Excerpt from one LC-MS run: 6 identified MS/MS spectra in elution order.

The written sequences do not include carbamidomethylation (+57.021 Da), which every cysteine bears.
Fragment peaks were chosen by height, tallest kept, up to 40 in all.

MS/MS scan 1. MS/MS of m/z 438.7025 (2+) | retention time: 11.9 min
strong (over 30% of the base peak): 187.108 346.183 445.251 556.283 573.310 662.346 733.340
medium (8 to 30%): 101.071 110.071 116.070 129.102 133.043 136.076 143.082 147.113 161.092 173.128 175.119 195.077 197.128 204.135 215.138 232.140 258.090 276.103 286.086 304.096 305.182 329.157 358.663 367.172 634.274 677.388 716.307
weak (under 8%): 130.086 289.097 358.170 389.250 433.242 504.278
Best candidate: [Acetyl]-TCQVNGR
Confidence in the match: confident, 99%
Other possibilities: none found
Intensity explained: 55% | Bonds covered: 6 of 6 | Protein match: Complement factor B (CFB, P00751)
Peak assignments: {"101.071": "imm(Q)", "116.070": "a1", "133.043": "imm(C(cam))", "175.119": "y1", "232.140": "y2", "276.103": "a2", "286.086": "b2-H2O", "289.097": "int CQ", "304.096": "b2", "329.157": "y3-NH3", "346.183": "y3", "358.663": "y6-NH3^2", "367.172": "y6^2", "445.251": "y4", "556.283": "y5-NH3", "573.310": "y5", "716.307": "y6-NH3", "733.340": "y6"}

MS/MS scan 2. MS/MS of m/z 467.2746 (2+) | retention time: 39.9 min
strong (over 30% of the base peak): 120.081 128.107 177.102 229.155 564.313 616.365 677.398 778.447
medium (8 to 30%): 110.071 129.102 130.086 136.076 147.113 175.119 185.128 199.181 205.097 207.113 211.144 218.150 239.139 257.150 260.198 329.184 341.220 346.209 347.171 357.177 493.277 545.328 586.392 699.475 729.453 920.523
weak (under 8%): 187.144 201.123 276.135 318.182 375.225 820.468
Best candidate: [Acetyl]-LTIAFQAK
Confidence in the match: confident, 99%
Other possibilities: none found
Intensity explained: 58% | Bonds covered: 7 of 7 | Protein match: Cold shock domain-containing protein E1 (CSDE1, O75534)
Peak assignments: {"120.081": "imm(F)", "128.107": "a1", "129.102": "y1-H2O", "130.086": "y1-NH3", "147.113": "y1", "185.128": "int IA", "201.123": "y2-NH3", "218.150": "y2", "229.155": "a2", "239.139": "b2-H2O", "257.150": "b2", "276.135": "int FQ", "329.184": "y3-NH3", "346.209": "y3", "347.171": "int AFQ", "493.277": "y4", "564.313": "y5", "677.398": "y6", "778.447": "y7"}

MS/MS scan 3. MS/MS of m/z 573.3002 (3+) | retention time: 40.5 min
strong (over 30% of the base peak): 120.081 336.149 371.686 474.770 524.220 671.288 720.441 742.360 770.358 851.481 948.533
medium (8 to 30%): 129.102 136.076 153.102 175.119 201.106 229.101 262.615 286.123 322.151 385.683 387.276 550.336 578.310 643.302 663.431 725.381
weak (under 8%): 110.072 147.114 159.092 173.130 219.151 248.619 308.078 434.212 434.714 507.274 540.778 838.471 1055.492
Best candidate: DDRHFVPMGLYIVR
Confidence in the match: confident, 99%
Other possibilities: none found
Intensity explained: 81% | Bonds covered: 8 of 13 | Protein match: Cap-specific mRNA (nucleoside-2'-O-)-methyltransferase 1 (CMTR1, Q8N1G2)
Peak assignments: {"110.072": "imm(H)", "120.081": "imm(F)", "136.076": "imm(Y)", "175.119": "y1", "201.106": "int PM-CO", "229.101": "int PM", "262.615": "b4^2", "286.123": "int PMG", "336.149": "b5^2", "385.683": "b6^2", "387.276": "y3", "434.212": "b7^2", "474.770": "y8^2", "524.220": "b4", "550.336": "y4", "671.288": "b5", "720.441": "y6", "742.360": "a6", "770.358": "b6", "851.481": "y7", "948.533": "y8"}

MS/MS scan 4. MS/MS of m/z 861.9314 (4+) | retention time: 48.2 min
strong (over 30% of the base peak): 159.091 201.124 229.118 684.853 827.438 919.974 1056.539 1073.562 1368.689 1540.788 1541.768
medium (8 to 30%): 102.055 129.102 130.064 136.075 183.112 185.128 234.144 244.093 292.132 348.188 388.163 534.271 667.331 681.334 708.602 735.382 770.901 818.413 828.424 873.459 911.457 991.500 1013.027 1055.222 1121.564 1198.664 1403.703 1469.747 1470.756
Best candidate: EVYQKIETVNESWNALATPSDKLFFWNSK
Confidence in the match: fairly confident, 90%
Other possibilities: none found
Intensity explained: 79% | Bonds covered: 13 of 28 | Protein match: Cytoplasmic aconitate hydratase (ACO1, P21399)
Peak assignments: {"102.055": "a1", "129.102": "y1-H2O", "136.075": "imm(Y)", "159.091": "imm(W)", "185.128": "int AL", "201.124": "a2", "229.118": "b2", "234.144": "y2", "244.093": "int NE", "292.132": "int YQ", "348.188": "y3", "388.163": "int SWN", "534.271": "y4", "667.331": "b11^2", "681.334": "y5", "684.853": "y11^2", "735.382": "y12^2", "770.901": "y13^2", "827.438": "y14^2", "911.457": "y16-NH3^2", "919.974": "y16^2", "991.500": "b8", "1013.027": "y17^2", "1056.539": "y18^2", "1073.562": "b9-NH3", "1368.689": "y11", "1469.747": "y12", "1470.756": "y12 iso1", "1540.788": "y13"}

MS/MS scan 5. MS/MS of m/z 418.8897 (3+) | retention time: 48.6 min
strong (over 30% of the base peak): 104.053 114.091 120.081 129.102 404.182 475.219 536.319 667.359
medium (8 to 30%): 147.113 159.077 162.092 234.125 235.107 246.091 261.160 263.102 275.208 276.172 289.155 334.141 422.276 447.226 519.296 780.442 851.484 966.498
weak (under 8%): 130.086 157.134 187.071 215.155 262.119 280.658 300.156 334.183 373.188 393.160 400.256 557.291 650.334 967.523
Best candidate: [Acetyl]-VFDAIMNFKK
Confidence in the match: confident, 99%
Other possibilities: none found
Intensity explained: 94% | Bonds covered: 9 of 9 | Protein match: Elongation factor 2 (EEF2, P13639)
Peak assignments: {"104.053": "imm(M)", "114.091": "a1", "120.081": "imm(F)", "129.102": "y1-H2O", "130.086": "y1-NH3", "147.113": "y1", "159.077": "int DA-CO", "187.071": "int DA", "234.125": "int NF-CO", "235.107": "int FD-CO", "246.091": "int MN", "261.160": "a2", "262.119": "int NF", "263.102": "int FD", "275.208": "y2", "276.172": "int FK", "289.155": "b2", "300.156": "int DAI", "334.141": "int FDA", "334.183": "y5^2", "393.160": "int MNF", "404.182": "b3", "422.276": "y3", "447.226": "a4", "475.219": "b4", "519.296": "y4-NH3", "536.319": "y4", "557.291": "y9^2", "650.334": "y5-NH3", "667.359": "y5", "780.442": "y6", "851.484": "y7", "966.498": "y8"}

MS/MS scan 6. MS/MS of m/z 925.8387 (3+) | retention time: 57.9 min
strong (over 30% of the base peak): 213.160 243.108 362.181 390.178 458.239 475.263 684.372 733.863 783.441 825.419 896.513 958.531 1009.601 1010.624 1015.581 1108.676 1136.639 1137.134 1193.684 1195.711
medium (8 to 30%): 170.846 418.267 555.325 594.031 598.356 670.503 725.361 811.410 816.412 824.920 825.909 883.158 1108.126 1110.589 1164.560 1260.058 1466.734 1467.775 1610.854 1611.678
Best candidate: AGNFIGWLHIDGANLSVLLVEHALSK at M+1
Confidence in the match: fairly confident, 90%
Other possibilities: none found
Intensity explained: 71% | Bonds covered: 14 of 25 | Protein match: Staphylococcal nuclease domain-containing protein 1 (SND1, Q7KZF4)
Peak assignments: {"213.160": "int VL", "243.108": "b3", "362.181": "a4", "390.178": "b4", "418.267": "y4", "555.325": "y5", "598.356": "y11^2", "684.372": "y6", "725.361": "b14-NH3^2", "733.863": "b14^2", "783.441": "y7", "824.920": "b16-H2O^2", "825.419": "b16-NH3^2", "896.513": "y8", "958.531": "y18^2", "1009.601": "y9", "1108.126": "y20^2", "1108.676": "y10", "1110.589": "b21^2", "1136.639": "y21^2", "1137.134": "y21^2 iso1", "1195.711": "y11", "1466.734": "b14"}

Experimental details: Organism: Homo sapiens. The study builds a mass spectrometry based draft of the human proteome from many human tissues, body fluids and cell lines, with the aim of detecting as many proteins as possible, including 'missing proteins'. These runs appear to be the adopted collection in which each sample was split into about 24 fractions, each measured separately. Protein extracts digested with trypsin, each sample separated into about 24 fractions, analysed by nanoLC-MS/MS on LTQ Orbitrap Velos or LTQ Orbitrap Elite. Cleavage enzyme: trypsin. The fragmentation method was HCD.